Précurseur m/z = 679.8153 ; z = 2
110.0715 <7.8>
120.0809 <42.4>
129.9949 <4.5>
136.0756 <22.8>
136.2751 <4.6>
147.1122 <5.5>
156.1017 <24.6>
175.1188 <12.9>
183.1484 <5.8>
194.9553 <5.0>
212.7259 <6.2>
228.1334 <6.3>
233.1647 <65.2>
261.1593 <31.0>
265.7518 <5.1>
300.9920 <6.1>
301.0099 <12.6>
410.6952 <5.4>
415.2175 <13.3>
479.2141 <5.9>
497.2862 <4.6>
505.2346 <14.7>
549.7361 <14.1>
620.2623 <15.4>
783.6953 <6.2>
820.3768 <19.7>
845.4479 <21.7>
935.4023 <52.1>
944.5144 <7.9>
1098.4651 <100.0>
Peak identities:
120.0809: immonium F
136.0756: immonium Y
175.1188: y1
233.1647: a2
261.1593: b2
410.6952: y6²⁺
479.2141: int YDK[Lactyl]
505.2346: y4
549.7361: y8²⁺
620.2623: y5
820.3768: y6
935.4023: y7
1098.4651: y8
Potential peptides:
  FIYDK[Lactyl]DQSDR [0.90]
Calculated mass: 1357.6150 Da; Precursor mass error: +0.8 ppm; Explained intensity: 73%; Source protein: Eukaryotic translation initiation factor 3 subunit C (LOC113206813, A0A6J1SDU7); Location: 523-532; Residues the ladder does not order: F1-I2, Q7-D9

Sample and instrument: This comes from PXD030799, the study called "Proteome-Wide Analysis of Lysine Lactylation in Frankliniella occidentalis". The sample material stems from Frankliniella sp. BIOUG14947-G11. The sample: material: whole insect; extract: anti-lactyllysine immunoaffinity enrichment. Digestion of the proteins employed trypsin. Acquisition: HCD on Q Exactive HF.